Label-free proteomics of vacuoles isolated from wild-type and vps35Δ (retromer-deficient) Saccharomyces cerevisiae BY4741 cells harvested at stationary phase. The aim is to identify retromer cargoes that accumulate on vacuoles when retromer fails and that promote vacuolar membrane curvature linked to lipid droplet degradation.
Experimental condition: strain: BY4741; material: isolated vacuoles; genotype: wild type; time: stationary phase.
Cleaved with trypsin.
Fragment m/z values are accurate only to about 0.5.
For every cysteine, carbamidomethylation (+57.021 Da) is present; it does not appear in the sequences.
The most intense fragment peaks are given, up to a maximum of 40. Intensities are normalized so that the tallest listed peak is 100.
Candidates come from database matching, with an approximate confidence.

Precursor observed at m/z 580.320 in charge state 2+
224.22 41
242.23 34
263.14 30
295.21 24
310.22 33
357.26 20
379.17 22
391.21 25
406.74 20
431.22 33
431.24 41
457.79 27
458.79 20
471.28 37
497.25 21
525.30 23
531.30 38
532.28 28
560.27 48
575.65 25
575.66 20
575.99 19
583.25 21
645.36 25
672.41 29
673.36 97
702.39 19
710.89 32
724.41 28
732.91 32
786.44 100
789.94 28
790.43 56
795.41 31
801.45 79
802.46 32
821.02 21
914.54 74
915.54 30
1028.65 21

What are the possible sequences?
KIPAFDELIN (0.98)

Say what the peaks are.
m/z 224.22: b2-H2O
m/z 242.23: b2
m/z 457.79: b8++
m/z 672.41: b6
m/z 801.45: b7
m/z 802.46: b7 13C
m/z 914.54: b8
m/z 915.54: b8 13C

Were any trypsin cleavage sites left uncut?
1 missed: after K1.

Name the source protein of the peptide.
Vacuolar membrane protease (PFF1, P38244), residues 943 to 952.